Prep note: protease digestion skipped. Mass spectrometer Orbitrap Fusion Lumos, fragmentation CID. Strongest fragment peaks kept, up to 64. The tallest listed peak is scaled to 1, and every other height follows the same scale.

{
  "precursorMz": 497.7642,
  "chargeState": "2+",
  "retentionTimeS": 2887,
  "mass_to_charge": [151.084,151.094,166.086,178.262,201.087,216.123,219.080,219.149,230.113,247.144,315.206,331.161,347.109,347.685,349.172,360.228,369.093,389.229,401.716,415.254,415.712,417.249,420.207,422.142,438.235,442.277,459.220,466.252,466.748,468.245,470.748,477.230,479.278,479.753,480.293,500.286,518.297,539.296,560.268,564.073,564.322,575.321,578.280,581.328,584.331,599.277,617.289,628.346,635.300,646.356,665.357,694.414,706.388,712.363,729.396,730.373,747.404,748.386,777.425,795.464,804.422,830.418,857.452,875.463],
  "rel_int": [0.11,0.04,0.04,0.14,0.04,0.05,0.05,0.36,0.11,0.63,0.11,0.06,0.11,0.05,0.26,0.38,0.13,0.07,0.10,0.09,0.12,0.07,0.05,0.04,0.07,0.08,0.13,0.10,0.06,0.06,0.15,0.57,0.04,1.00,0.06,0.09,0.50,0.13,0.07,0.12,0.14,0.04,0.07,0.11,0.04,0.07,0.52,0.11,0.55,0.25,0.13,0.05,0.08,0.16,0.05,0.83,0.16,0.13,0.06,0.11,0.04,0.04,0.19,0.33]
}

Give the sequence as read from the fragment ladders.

Neutral mass 993.514 Da (precursor m/z 497.7642, 2+).

y series read C-terminus first; origin at water plus a proton (19.018):
y? 349.172: +330.154 = an unresolved gap
y? 420.207: +71.035 = A
y? 477.230: +57.023 = G
y? 578.280: +101.050 = T
y? 635.300: +57.020 = G
y? 748.386: +113.086 = L/I
MH+ exceeds the last y ion by 246.14, corresponding to a mass that would fit F + V

The b series goes from the N-terminus, and its starting value is a proton (1.007):
b2 247.144: +246.137 = a mass that would fit F + V
b3 360.228: +113.084 = L/I
b4 417.249: +57.021 = G
b5 518.297: +101.048 = T
b6 575.321: +57.024 = G
b7 646.356: +71.035 = A
b8 747.404: +101.048 = T
b9 804.422: +57.018 = G
b10 875.463: +71.041 = A
Between the last b ion and the whole peptide (MH+ - H2O): 101.05 = T

Reading, N- to C-terminus: [246.137 Da]LGTGATGAT (unresolved stretches are given as masses). Leu and Ile weigh the same, so both are written L.

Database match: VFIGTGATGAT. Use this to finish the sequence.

246.137 Da is VF, whose residues add up to 246.137.
Whole peptide: calculated 993.513 Da, measured 993.514.

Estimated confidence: 99%
Matched peaks:
a2	219.149
y3-18	230.113
b2	247.144
y4-18	331.161
y4	349.172
b3	360.228
b4	417.249
y5	420.207
y6-18	459.220
y6	477.230
b5-18	500.286
b5	518.297
y7-18	560.268
b6	575.321
y7	578.280
y8-18	617.289
b7-18	628.346
y8	635.300
b7	646.356
b8-18	729.396
y9-18	730.373
b8	747.404
y9	748.386
b9	804.422
b10-18	857.452
b10	875.463